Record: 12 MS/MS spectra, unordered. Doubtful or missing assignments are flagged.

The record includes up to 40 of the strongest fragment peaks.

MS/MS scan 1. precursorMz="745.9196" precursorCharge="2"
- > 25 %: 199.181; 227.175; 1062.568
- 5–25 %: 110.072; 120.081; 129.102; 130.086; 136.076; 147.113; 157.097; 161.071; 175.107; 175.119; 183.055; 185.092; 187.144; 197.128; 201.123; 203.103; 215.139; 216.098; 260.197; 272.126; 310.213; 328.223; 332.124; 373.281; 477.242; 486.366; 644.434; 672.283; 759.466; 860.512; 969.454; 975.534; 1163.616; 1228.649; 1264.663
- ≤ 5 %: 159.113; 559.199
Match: ILTTSDTDGTILLK
Confidence: 0.99
Fragment assignments: y1-H2O 129.10; y1-NH3 130.09; y1 147.11; int(TT-CO) 175.11; int(TT-H2O) 185.09; int(LT-CO) 187.14; int(LT-H2O) 197.13; a2 199.18; int(TT) 203.10; int(LT) 215.14; b2 227.18; y2 260.20; b3-H2O 310.21; b3 328.22; y3 373.28; y4 486.37; y6 644.43; y7 759.47; y8 860.51; y9 975.53; y10 1062.57; y11 1163.62; y12 1264.66

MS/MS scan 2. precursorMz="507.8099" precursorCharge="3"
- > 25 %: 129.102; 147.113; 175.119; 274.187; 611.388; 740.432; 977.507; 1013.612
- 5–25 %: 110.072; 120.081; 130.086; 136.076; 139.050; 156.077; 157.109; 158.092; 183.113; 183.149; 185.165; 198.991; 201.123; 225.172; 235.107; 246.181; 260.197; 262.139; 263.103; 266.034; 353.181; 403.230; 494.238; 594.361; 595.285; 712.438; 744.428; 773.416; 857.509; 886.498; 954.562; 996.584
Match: unassigned

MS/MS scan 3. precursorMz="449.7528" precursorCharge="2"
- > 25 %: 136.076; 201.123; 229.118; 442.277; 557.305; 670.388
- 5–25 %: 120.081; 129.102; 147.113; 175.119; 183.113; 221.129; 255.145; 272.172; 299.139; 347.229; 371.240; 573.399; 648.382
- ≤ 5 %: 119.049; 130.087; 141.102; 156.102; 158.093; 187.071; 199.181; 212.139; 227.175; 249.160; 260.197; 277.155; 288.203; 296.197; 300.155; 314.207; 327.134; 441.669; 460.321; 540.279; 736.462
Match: DLLDAVPR
Confidence: 0.99
Fragment assignments: y1-NH3 158.09; y1 175.12; int(DA) 187.07; int(LL-CO) 199.18; a2 201.12; int(LL) 227.18; b2 229.12; y2-NH3 255.15; y2 272.17; int(LDA) 300.16; a3 314.21; y3 371.24; y4 442.28; y5-NH3 540.28; y5 557.31; y6 670.39

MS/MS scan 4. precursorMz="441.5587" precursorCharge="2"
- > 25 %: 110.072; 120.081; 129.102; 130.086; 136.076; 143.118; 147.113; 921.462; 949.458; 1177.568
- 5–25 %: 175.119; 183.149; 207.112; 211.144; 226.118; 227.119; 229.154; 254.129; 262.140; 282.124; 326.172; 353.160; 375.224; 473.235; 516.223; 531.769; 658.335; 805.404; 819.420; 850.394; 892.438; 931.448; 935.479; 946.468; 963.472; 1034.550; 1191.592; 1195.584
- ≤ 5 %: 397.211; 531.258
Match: unidentified

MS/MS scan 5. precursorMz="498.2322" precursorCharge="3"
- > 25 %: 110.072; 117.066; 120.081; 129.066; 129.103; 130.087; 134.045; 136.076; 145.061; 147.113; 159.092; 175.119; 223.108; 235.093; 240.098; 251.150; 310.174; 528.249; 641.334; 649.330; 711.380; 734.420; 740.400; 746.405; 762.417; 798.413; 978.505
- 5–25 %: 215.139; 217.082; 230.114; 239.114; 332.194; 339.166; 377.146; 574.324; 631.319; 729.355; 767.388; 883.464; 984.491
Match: SGNSYWSHLEGQK
Confidence: 0.99
Fragment assignments: immonium H 110.07; a2 117.07; y1-H2O 129.10; y1-NH3 130.09; immonium Y 136.08; b2 145.06; y1 147.11; immonium W 159.09; y3 332.19; y5 574.32; y6 711.38; y7 798.41; y8 984.49

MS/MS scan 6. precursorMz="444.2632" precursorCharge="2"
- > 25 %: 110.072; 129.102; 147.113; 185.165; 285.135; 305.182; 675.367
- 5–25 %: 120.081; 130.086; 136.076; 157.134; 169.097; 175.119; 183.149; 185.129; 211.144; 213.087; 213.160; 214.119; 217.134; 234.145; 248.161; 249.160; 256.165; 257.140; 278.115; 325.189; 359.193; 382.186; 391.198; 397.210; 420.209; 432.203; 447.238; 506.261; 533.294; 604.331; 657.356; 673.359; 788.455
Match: VIAALDGTK
Confidence: 0.99
Fragment assignments: y1-H2O 129.10; y1-NH3 130.09; y1 147.11; int(IA-CO) 157.13; int(IA) 185.13; a2 185.17; b2 213.16; y2 248.16; int(IAA) 256.17; y3 305.18; y4 420.21; y5 533.29; y6 604.33; y7-H2O 657.36; y7 675.37; y8 788.46

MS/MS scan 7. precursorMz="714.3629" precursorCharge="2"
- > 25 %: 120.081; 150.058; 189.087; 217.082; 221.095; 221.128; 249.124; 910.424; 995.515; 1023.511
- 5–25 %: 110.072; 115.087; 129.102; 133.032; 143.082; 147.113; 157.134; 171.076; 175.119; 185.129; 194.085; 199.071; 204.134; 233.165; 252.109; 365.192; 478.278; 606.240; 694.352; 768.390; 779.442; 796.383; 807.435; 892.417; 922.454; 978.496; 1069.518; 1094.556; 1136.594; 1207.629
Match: unassigned

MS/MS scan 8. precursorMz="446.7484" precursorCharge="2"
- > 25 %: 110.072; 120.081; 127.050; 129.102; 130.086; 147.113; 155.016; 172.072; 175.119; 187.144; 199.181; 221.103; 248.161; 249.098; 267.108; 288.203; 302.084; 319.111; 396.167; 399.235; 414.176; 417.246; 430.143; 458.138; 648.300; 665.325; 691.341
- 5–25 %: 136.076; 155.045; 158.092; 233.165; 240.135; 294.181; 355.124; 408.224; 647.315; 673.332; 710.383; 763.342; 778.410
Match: LLQENFK at M+1
Confidence: 0.85
Fragment assignments: immonium F 120.08; y1-H2O 129.10; y1-NH3 130.09; y1 147.11; a2 199.18; y2 294.18; y3 408.22; y5-H2O 647.32; y5-NH3 648.30; y5 665.33; y6 778.41

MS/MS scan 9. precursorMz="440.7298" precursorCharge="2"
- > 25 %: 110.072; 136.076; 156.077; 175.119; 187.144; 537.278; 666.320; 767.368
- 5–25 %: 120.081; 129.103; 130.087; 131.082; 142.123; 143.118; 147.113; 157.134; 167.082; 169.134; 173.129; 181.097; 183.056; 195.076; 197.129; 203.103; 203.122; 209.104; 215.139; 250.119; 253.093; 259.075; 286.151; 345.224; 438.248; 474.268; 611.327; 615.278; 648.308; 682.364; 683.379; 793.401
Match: ITESFQR
Confidence: 0.70
Alternatives: LTESFQR, probability 0.10
Fragment assignments (best match): immonium F 120.08; y1 175.12; a2 187.14; b2-H2O 197.13; b2 215.14; y2-NH3 286.15; y4 537.28; y5-H2O 648.31; y5 666.32; y6 767.37

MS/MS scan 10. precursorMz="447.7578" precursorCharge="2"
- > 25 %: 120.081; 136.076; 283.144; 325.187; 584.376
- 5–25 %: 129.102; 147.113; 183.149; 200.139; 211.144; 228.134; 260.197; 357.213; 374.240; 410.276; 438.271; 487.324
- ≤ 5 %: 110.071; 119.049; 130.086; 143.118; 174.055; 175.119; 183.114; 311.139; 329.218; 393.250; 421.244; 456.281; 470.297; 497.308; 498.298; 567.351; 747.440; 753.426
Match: FYPLNIK
Confidence: 0.98
Fragment assignments: immonium F 120.08; y1-H2O 129.10; y1-NH3 130.09; immonium Y 136.08; y1 147.11; int(PL-CO) 183.15; int(LN-CO) 200.14; int(PL) 211.14; int(LN) 228.13; y2 260.20; a2 283.14; b2 311.14; int(PLN) 325.19; y3-NH3 357.21; y3 374.24; int(PLNI) 438.27; y4-NH3 470.30; y4 487.32; y5-NH3 567.35; y5 584.38; y6 747.44

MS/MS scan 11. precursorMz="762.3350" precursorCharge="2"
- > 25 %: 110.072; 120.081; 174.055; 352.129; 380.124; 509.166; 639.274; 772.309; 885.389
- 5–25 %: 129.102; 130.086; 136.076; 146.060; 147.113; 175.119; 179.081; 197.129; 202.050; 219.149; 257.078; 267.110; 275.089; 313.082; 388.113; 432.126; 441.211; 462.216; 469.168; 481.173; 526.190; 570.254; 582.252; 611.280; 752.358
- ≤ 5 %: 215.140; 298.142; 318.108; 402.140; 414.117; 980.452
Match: no confident match

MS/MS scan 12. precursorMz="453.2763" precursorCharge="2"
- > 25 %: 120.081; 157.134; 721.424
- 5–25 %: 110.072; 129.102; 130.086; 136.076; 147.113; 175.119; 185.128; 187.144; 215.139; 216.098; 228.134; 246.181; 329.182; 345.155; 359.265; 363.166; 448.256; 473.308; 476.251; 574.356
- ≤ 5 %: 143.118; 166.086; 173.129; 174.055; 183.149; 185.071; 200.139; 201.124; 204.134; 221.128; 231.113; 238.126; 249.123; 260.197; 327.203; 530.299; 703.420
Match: AIFTNLVK
Confidence: 0.98
Fragment assignments: immonium F 120.08; y1-H2O 129.10; y1-NH3 130.09; y1 147.11; a2 157.13; b2 185.13; int(NL-CO) 200.14; int(TN) 216.10; int(FT-CO) 221.13; int(NL) 228.13; int(FT-H2O) 231.11; y2 246.18; int(FT) 249.12; int(NLV) 327.20; int(TNL) 329.18; int(FTN-H2O) 345.16; y3 359.27; int(FTN) 363.17; y4 473.31; int(IFTN) 476.25; y5 574.36; y6-H2O 703.42; y6 721.42

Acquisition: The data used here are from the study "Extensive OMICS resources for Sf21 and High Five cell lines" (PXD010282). Species in the dataset: Spodoptera frugiperda and Trichoplusia ni. Enzyme: trypsin. Peaks come from MaxQuant's processed lists, in which most multiply charged fragments are given as 1+.